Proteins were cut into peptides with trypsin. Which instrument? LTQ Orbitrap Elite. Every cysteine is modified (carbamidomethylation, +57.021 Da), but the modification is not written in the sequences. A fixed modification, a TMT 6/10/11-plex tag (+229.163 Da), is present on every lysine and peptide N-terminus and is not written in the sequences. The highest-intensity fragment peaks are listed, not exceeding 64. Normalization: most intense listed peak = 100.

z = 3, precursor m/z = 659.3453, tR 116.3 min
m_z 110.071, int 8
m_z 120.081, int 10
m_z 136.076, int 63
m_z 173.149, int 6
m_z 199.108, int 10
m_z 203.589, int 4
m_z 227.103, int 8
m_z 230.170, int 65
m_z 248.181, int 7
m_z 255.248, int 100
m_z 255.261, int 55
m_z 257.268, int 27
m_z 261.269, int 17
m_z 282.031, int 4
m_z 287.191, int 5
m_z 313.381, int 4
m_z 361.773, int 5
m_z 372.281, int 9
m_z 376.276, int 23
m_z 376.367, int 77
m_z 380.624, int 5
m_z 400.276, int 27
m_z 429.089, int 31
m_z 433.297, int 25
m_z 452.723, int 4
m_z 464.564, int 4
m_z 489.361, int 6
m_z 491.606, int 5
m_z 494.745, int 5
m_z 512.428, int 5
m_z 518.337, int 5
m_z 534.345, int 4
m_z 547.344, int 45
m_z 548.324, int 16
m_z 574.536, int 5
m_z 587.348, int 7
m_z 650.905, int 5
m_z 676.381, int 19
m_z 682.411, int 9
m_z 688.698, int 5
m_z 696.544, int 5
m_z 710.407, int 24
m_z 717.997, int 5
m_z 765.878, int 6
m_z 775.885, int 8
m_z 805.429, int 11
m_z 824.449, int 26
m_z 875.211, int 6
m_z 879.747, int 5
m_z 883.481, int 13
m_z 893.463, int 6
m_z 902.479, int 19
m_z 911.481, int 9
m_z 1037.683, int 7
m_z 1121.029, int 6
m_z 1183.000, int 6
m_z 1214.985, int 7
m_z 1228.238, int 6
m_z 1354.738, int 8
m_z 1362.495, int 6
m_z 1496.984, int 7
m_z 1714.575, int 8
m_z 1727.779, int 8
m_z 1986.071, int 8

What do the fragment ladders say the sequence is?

Precursor (3+) at m/z 659.3453: neutral mass 1975.014 Da.

Here is the y series, read from the C-terminus and starting from water plus a proton (19.018):
y1 376.276: +357.258 = K(+229.16)
y2 433.297: +57.021 = G
y3 548.324: +115.027 = D
y4 676.381: +128.057 = Q
y5 805.429: +129.048 = E
y6 902.479: +97.050 = P
What remains between the final y ion and the whole peptide (MH+)? 1073.54 = a gap, left open

b series (read from the N-terminus; start 1.007, a proton):
b1 287.191: +286.184 = G with the terminal +229.16
b2 400.276: +113.085 = L/I
b3 547.344: +147.068 = F
b4 710.407: +163.063 = Y
b5 824.449: +114.042 = N
b6 911.481: +87.032 = S

Joining the ladders at b 911.481 and y 902.479: 163.07 = Y

The peptide in the match is GLFYNSYPEQDGK, at 1975.009 Da by calculation. The steps do not tell L from I, so the letters chosen there are not shown by the ladders.

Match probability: 0.99
Fragment matches:
230.17 tag ion
136.08 imm. Y
547.34 b3+
400.28 b2+
824.45 b5+
433.30 y2+
710.41 b4+
376.28 y1+
902.48 y6+
676.38 y4+
548.32 y3+
883.48 a6+
805.43 y5+
120.08 imm. F
682.41 a4+
911.48 b6+
372.28 a2+
893.46 b6-H2O+
287.19 b1+